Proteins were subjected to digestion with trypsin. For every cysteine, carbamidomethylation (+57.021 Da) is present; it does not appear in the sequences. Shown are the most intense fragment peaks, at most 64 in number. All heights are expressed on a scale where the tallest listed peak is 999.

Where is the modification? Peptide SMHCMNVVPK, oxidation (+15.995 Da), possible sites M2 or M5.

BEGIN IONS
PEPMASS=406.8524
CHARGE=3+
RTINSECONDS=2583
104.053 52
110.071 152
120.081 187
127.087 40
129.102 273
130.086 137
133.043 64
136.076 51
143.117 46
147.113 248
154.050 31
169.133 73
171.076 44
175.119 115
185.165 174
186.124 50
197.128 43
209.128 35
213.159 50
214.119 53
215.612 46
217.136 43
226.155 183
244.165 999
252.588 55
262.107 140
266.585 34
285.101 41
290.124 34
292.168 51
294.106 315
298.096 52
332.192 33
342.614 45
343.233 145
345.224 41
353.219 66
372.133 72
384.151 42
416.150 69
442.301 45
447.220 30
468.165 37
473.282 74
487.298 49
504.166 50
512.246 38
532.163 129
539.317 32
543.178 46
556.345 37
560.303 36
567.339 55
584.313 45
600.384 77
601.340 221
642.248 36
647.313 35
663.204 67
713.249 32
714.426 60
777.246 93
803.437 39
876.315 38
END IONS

The modified site is M2, giving SM(ox)HCMNVVPK. Supporting ion data: b4++ at 266.585, b3 at 372.133 and b4 at 532.163. Fit: M2, not M5.

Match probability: 0.99
Ion assignments: 104.053 -> immonium M, 110.071 -> immonium H, 129.102 -> y1-H2O, 130.086 -> y1-NH3, 133.043 -> immonium C(cam), 147.113 -> y1, 171.076 -> b2-CH4SO, 226.155 -> y2-H2O, 244.165 -> y2, 266.585 -> b4++, 343.233 -> y3, 372.133 -> b3, 442.301 -> y4, 468.165 -> b4-CH4SO, 504.166 -> a4, 532.163 -> b4, 539.317 -> y5-NH3, 543.178 -> int. HCMN, 556.345 -> y5, 663.204 -> b5, 713.249 -> b6-CH4SO, 777.246 -> b6, 876.315 -> b7